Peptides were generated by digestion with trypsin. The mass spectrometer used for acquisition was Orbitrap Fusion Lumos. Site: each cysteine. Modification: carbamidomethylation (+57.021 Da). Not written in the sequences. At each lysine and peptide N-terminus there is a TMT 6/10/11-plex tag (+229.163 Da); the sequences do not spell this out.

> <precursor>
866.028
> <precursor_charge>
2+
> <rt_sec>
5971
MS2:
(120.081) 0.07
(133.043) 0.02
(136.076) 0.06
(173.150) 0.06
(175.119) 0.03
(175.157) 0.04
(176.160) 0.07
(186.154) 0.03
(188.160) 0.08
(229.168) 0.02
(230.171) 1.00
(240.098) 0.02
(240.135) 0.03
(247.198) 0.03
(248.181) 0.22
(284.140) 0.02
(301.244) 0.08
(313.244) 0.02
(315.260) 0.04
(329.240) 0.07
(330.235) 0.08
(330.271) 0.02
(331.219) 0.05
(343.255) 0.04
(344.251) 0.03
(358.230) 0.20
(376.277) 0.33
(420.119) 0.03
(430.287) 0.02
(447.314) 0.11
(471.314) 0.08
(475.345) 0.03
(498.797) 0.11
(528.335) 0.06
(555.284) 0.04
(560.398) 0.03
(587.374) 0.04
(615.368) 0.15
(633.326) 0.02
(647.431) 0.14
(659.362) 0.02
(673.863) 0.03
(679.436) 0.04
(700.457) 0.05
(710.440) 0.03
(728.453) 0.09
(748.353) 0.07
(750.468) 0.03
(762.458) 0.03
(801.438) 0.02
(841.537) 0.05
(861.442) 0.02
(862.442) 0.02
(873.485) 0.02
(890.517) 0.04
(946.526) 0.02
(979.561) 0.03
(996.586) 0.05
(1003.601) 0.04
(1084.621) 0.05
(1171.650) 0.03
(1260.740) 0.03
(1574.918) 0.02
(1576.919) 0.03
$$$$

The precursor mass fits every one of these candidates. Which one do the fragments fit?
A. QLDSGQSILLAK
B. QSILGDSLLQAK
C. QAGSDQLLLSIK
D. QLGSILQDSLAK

Answer: D
Number of matched b and y ions: 7 for A, 5 for B, 2 for C and 16 for D.

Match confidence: 99%
Identified fragments:
- cleaved tag, 230.171
- a1+, 330.235
- b1+, 358.230
- y1+, 376.277
- y2-NH3+, 430.287
- y2+, 447.314
- b2+, 471.314
- b3+, 528.335
- y3+, 560.398
- a4+, 587.374
- b4+, 615.368
- y4+, 647.431
- a5+, 700.457
- b5-H2O+, 710.440
- b5+, 728.453
- y5+, 762.458
- b6+, 841.537
- y6-NH3+, 873.485
- y6+, 890.517
- y7+, 1003.601
- b8+, 1084.621
- b9+, 1171.650
- y10+, 1260.740